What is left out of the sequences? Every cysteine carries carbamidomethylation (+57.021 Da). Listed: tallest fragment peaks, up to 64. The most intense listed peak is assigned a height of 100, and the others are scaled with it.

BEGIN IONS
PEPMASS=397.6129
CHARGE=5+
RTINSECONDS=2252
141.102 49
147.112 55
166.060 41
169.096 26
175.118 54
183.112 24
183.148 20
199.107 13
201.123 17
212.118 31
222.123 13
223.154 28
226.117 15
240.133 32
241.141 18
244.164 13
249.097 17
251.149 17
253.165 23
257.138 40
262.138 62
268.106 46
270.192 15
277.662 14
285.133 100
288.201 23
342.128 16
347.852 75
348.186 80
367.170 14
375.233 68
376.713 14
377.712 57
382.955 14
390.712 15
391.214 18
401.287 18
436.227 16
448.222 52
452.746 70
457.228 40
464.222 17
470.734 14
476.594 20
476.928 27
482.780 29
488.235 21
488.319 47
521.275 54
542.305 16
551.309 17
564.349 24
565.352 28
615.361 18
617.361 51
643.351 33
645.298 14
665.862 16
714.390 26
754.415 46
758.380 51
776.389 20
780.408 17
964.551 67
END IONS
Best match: MEKPAPTQHPIHELLSR
Confidence: firm
Elemental formula: C87H142N26O25S | Precursor error: -4.0 ppm | Intensity explained: 28% | Backbone bonds with an ion: 9 of 16 | Protein match: Nitroreductase (NITMOv2_0027, A0A0K2G684) | Location: 1-17 | Stretches of unproven order: M1-A5, T7-Q8, P10-I11, L15-S16
Matched peaks: {"y1": 175.118, "int TQH": 367.170, "y3": 375.233, "y6^2": 377.712, "int PTQH": 464.222, "y12^3": 476.594, "y12^3+i": 476.928, "y8^2": 482.780, "y4": 488.319, "y9-H2O^2": 542.305, "y9^2": 551.309, "y5": 617.361, "y11^2": 665.862, "y12^2": 714.390, "y6": 754.415, "y8": 964.551}

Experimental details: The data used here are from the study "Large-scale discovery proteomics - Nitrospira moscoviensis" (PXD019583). The sample was prepared from Nitrospira moscoviensis. Experimental condition: run type: fraction series; strain: M-1; genome: NZ_CP011801.1; material: cells; medium: NOB mineral salts medium with nitrite; setting: membrane bioreactor, steady state; extract: soluble protein fraction, high pH reversed-phase fractionated; fraction: high pH fraction 6. The protease used was trypsin. Instrument: Q Exactive.